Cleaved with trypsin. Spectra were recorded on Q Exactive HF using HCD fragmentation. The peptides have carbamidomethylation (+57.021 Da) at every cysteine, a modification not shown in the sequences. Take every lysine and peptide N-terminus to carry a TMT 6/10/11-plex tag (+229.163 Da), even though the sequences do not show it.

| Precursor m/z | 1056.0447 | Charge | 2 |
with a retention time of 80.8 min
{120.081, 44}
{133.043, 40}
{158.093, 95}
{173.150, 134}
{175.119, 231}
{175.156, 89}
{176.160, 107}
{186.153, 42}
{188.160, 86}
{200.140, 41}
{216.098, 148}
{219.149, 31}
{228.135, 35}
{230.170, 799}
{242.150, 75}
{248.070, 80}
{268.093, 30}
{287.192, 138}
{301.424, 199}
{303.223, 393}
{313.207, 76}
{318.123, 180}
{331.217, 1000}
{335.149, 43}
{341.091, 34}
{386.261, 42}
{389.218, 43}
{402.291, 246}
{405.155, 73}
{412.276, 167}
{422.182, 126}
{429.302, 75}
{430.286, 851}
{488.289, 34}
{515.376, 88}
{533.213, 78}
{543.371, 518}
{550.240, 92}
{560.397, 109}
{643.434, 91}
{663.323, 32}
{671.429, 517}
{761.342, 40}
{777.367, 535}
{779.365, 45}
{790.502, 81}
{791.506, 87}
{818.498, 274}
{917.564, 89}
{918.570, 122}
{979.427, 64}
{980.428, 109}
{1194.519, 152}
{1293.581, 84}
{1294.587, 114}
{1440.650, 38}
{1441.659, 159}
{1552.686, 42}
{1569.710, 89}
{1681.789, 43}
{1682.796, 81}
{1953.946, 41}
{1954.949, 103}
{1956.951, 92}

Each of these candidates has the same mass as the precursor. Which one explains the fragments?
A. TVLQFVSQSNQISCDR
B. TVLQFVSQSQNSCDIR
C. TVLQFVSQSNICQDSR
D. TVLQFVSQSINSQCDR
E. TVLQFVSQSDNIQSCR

E
The matched b and y ions number 12 for A, 12 for B, 12 for C, 12 for D and 17 for E.

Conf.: 99%
Ion assignments: 175.119 -> y1; 335.149 -> y2; 422.182 -> y3; 550.240 -> y4; 663.323 -> y5; 777.367 -> y6; 979.427 -> y8; 1194.519 -> y10; 1293.581 -> y11; 1440.650 -> y12; 1681.789 -> y14; 331.217 -> b1; 430.286 -> b2; 543.371 -> b3; 671.429 -> b4; 818.498 -> b5; 917.564 -> b6; 158.093 -> y1-NH3; 318.123 -> y2-NH3; 405.155 -> y3-NH3; 533.213 -> y4-NH3; 412.276 -> b2-H2O; 303.223 -> a1; 402.291 -> a2; 515.376 -> a3; 643.434 -> a4; 790.502 -> a5; 200.140 -> int. NI-CO; 216.098 -> int. SQ; 228.135 -> int. NI; 242.150 -> int. LQ; 248.070 -> int. SC; 389.218 -> int. LQF; 488.289 -> int. VLQF; 120.081 -> F immonium; 133.043 -> C(cam) immonium; 230.170 -> cleaved tag; 1294.587 -> y11 iso1; 1682.796 -> y14 iso1